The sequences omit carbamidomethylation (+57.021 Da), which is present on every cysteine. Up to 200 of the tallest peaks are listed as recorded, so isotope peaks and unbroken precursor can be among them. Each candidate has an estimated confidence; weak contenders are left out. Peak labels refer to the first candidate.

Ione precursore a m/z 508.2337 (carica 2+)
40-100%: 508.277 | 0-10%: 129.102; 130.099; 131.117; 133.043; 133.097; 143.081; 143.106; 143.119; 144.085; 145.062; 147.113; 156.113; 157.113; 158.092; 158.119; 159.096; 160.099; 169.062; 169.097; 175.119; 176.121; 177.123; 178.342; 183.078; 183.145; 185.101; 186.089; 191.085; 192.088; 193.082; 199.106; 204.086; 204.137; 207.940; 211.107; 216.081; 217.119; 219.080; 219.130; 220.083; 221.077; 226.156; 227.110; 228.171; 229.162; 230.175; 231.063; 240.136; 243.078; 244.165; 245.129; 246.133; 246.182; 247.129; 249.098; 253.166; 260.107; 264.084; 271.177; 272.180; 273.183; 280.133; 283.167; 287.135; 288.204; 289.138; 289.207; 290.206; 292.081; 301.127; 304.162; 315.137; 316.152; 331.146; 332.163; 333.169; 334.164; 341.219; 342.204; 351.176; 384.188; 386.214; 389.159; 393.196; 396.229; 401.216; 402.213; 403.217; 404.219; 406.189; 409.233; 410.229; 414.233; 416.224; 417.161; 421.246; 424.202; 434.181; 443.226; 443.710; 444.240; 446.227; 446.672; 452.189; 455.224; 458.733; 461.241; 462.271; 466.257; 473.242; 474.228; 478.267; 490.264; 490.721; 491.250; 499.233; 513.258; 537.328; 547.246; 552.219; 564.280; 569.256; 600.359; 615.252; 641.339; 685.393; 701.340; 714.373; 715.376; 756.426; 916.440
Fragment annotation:
mz,ion
175.119,y1+
304.162,y2+
401.216,y3+
564.280,y4+
701.340,y5+
351.176,y5++
443.710,y7++
452.189,b4+
615.252,b5+
158.092,y1-NH3+
384.188,y3-NH3+
547.246,y4-NH3+
169.062,b2-H2O+
434.181,b4-H2O+
287.135,a3+
499.233,precursor-H2O++
159.096,y1-NH3+ 13C
176.121,y1+ 13C
Putative IDs:
- EGQHYPER 99%
Modifications: none; Bonds covered: 6 of 7; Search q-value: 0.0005; Protein: Scaffold attachment factor B1 (Safb, D3YXK2); Location: 798-805; Observed mass: 1014.453 Da

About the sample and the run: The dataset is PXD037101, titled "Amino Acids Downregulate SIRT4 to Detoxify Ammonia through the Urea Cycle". Species: Mus musculus. The sample: material: liver; extract: carbamyl-lysine peptide immunoenrichment. Cleavage enzyme: trypsin. Mass spectrometer Orbitrap Fusion Lumos, fragmentation HCD.